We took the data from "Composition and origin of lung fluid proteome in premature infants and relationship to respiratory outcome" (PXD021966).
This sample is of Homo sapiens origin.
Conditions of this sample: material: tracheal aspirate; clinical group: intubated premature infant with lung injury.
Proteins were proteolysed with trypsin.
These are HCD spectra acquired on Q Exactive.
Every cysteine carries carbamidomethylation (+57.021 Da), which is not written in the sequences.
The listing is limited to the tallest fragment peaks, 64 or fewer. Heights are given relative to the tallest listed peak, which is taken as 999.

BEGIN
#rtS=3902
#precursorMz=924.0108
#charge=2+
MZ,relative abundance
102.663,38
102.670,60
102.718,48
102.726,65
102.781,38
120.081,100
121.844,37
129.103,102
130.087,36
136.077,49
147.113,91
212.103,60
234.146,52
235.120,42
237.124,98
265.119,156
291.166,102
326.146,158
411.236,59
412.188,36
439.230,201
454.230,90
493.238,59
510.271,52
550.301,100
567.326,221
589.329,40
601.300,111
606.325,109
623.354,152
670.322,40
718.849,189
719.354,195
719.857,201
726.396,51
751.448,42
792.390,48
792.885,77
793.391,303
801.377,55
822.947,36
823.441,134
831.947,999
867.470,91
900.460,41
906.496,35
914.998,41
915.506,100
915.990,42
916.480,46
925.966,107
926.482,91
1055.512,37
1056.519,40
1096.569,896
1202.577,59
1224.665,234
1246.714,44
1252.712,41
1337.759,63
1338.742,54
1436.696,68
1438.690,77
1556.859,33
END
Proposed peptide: LAPNNLKPVVAEFYGSK - 0.99
Molecular formula: C86H135N21O24 | Mass error: +4.4 ppm | Share of listed intensity explained: 64% | Bonds covered: 13 of 16 | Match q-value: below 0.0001 | Protein match: Serotransferrin (TF, P02787) | Residues: 91-107 | Organism: Homo sapiens | Observed mass: 1846.007 Da | Order not fixed by the main ion series: P3-N4, P8-V9, A11-E12
Interpreted peaks:
147.113	y1+
234.146	y2+
291.166	y3+
454.230	y4+
601.300	y5+
801.377	y7+
900.460	y8+
1096.569	y10+
1224.665	y11+
1337.759	y12+
726.396	y13++
831.947	y15++
867.470	y16++
510.271	b5+
623.354	b6+
751.448	b7+
1246.714	b12+
1556.859	b14+
129.103	y1-H2O+
130.087	y1-NH3+
822.947	y15-H2O++
823.441	y15-NH3++
493.238	b5-NH3+
606.325	b6-NH3+
914.998	prec-H2O++
915.506	prec-NH3++
212.103	PN internal
326.146	PNN internal
439.230	PNNL internal
567.326	PNNLK internal
120.081	imm F
136.077	imm Y